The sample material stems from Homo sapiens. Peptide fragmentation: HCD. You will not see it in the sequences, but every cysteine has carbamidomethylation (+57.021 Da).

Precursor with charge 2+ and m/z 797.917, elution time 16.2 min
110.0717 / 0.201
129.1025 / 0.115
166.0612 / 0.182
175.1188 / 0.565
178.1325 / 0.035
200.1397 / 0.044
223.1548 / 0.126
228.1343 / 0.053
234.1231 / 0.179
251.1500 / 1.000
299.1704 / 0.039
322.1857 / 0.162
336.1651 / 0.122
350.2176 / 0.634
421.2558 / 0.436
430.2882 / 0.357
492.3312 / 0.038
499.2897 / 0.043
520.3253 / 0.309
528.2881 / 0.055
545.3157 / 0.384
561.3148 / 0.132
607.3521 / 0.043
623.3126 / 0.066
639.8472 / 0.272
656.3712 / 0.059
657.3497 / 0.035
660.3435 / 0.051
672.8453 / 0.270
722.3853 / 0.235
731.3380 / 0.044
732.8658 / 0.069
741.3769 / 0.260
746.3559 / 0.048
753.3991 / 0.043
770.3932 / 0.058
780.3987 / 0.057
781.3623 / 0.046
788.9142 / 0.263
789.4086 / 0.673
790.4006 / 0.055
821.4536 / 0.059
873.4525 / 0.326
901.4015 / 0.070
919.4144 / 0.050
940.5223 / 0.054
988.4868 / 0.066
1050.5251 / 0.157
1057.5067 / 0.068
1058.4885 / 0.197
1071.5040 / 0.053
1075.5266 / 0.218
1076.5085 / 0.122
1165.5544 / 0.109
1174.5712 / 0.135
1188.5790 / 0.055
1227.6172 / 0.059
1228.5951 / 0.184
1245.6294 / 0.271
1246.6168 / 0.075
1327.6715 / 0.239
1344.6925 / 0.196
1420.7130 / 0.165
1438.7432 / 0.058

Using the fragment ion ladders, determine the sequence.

Precursor (2+) at m/z 797.917: neutral mass 1593.819 Da.

y series read C-terminus first; origin at water plus a proton (19.018):
y1 175.1188: +156.1010 = R
y3 430.2882: +255.1694 = tentatively R + V, order unknown
y4 545.3157: +115.0275 = D
y5 660.3435: +115.0278 = D
y7 873.4525: +213.1090 = tentatively G + R, or N + V, order unknown
y8 988.4868: +115.0343 = D
y9 1075.5266: +87.0398 = S
y11 1245.6294: +170.1028 = tentatively A + V, or G + L/I, order unknown
y12 1344.6925: +99.0631 = V
Last y ion to MH+: 250.13 = tentatively H + L/I, order unknown

b series, N-terminal end first, starting from the mass of a proton (1.007):
b2 251.1500: +250.1427 = tentatively H + L/I, order unknown
b3 350.2176: +99.0676 = V
b4 421.2558: +71.0382 = A
b5 520.3253: +99.0695 = V
b6 607.3521: +87.0268 = S
b7 722.3853: +115.0332 = D
b8 821.4536: +99.0683 = V
b10 1050.5251: +229.0715 = tentatively D + N, order unknown
b11 1165.5544: +115.0293 = D
b13 1420.7130: +255.1586 = tentatively R + V, order unknown
Remaining mass between the last b ion and MH+ - H2O: 156.10 = R

b 821.4536 plus y 660.3435 differs from the neutral mass plus two protons by 114.04 = N

These steps get as far as [250.1427 Da]VAVSDVNDD[255.1586 Da]R, leaving the gaps open.

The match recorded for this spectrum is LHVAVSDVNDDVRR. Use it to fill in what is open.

250.1427 = LH (calculated 250.143)
255.1586 = VR (calculated 255.170)
The peptide's calculated mass is 1593.822 Da.

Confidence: 99%
Peak assignments: {"y1 +R": 175.1188, "y3 +VR": 430.2882, "y4 +D": 545.3157, "y5 +D": 660.3435, "y7 +VN": 873.4525, "y8 +D": 988.4868, "y9 +S": 1075.5266, "y10 +V": 1174.5712, "y11 +A": 1245.6294, "y11^2+": 623.3126, "y12 +V": 1344.6925, "y12^2+": 672.8453, "y13^2+ +H": 741.3769, "b2 +LH": 251.1500, "b3 +V": 350.2176, "b4 +A": 421.2558, "b5 +V": 520.3253, "b6 +S": 607.3521, "b7 +D": 722.3853, "b8 +V": 821.4536, "b10 +ND": 1050.5251, "b11 +D": 1165.5544, "b13 +VR": 1420.7130, "y4-NH3": 528.2881, "y9-H2O": 1057.5067, "y9-NH3": 1058.4885, "y11-H2O": 1227.6172, "y11-NH3": 1228.5951, "y12-NH3": 1327.6715, "y13-NH3^2+": 732.8658, "b12-H2O": 1246.6168, "a2": 223.1548, "a5": 492.3312, "prec-H2O^2+": 788.9142, "prec-NH3^2+": 789.4086, "immonium H": 110.0717}